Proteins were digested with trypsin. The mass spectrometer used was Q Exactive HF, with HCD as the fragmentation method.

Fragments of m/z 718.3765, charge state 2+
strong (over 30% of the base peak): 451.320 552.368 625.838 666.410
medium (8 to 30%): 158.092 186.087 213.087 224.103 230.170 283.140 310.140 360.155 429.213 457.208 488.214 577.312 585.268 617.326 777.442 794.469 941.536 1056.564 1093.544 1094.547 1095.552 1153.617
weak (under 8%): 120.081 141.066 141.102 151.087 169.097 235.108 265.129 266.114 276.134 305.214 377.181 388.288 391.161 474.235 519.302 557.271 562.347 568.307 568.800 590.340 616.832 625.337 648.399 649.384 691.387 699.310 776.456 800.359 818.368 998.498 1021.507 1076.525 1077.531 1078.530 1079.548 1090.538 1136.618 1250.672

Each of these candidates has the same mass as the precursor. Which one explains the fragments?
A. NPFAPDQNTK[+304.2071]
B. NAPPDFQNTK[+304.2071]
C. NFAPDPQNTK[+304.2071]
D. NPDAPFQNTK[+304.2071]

(B)
Matched ions (b and y): 4 for A, 12 for B, 4 for C and 5 for D.

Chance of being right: 0.99
Fragment ions: [(120.081, "F immonium"), (141.102, "int AP-CO"), (158.092, "a2"), (169.097, "int AP"), (186.087, "b2"), (213.087, "int PD"), (265.129, "b3-H2O"), (266.114, "b3-NH3"), (276.134, "int FQ"), (283.140, "b3"), (305.214, "whole tag"), (310.140, "int PPD"), (360.155, "int PDF"), (391.161, "int DFQ"), (451.320, "y1"), (457.208, "int PPDF"), (488.214, "int PDFQ"), (552.368, "y2"), (568.307, "y7-H2O^2+"), (568.800, "y7-NH3^2+"), (577.312, "y7^2+"), (585.268, "int PPDFQ"), (616.832, "y8-H2O^2+"), (617.326, "y8-NH3^2+"), (625.838, "y8^2+"), (648.399, "y3-H2O"), (649.384, "y3-NH3"), (666.410, "y3"), (699.310, "int PPDFQN"), (776.456, "y4-H2O"), (777.442, "y4-NH3"), (794.469, "y4"), (941.536, "y5"), (1056.564, "y6"), (1153.617, "y7"), (1250.672, "y8")]